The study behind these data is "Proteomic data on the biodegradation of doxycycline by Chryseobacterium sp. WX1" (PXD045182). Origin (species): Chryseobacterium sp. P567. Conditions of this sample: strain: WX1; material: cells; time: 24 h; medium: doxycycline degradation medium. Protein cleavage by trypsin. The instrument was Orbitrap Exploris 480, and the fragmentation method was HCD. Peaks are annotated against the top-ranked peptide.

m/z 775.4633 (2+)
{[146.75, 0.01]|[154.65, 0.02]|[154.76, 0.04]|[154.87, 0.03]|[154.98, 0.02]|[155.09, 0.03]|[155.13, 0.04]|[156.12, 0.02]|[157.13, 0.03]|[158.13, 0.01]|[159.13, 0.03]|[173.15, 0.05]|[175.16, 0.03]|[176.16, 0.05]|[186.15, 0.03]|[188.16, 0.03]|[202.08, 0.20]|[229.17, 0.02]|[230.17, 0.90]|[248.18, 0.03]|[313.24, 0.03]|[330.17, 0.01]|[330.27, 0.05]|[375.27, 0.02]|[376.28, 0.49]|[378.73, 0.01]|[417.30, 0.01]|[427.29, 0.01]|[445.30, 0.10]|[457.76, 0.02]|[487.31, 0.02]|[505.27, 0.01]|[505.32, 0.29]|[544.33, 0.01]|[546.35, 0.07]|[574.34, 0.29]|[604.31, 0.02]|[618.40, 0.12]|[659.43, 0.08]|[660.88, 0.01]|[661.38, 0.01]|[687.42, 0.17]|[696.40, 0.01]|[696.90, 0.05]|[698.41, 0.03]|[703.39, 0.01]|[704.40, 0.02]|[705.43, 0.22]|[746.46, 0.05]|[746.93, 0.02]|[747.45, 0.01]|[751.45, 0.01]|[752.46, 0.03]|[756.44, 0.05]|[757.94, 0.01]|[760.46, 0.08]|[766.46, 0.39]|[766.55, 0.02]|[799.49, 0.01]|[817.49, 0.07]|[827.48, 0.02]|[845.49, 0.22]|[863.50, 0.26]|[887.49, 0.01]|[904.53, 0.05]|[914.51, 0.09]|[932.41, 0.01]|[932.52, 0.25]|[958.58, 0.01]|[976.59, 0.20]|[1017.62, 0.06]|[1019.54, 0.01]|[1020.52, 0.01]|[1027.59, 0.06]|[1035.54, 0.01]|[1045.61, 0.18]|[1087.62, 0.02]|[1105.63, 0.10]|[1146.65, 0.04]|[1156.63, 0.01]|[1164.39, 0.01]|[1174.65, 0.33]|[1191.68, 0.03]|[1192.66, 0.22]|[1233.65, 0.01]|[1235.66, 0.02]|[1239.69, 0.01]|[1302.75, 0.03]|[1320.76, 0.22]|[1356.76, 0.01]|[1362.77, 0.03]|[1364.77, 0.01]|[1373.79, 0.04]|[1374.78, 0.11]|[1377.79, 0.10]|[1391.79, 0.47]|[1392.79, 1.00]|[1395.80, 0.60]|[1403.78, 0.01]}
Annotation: 376.28 (y1), 505.32 (y2), 618.40 (y3), 705.43 (y4), 863.50 (y6), 976.59 (y7), 1105.63 (y8), 1192.66 (y9), 445.30 (b2), 574.34 (b3), 687.42 (b4), 845.49 (b6), 932.52 (b7), 1045.61 (b8), 1174.65 (b9), 487.31 (y2-H2O), 958.58 (y7-H2O), 1087.62 (y8-H2O), 427.29 (b2-H2O), 756.44 (b5-H2O), 378.73 (b5-H2O++), 827.48 (b6-H2O), 914.51 (b7-H2O), 457.76 (b7-H2O++), 1027.59 (b8-H2O), 1156.63 (b9-H2O), 330.27 (a1), 417.30 (a2), 546.35 (a3), 659.43 (a4), 817.49 (a6), 904.53 (a7), 1017.62 (a8), 1146.65 (a9), 766.46 (prec-H2O++), 330.17 (int. SEL), 230.17 (tag ion)
Candidate: K[TMT6plex]SELSASIEK[TMT6plex], likely; or [TMT6plex]-KSELSASIEK[TMT6plex], unlikely
Positional isomers that this scan does not fully resolve.
Neutral mass: 1548.912 Da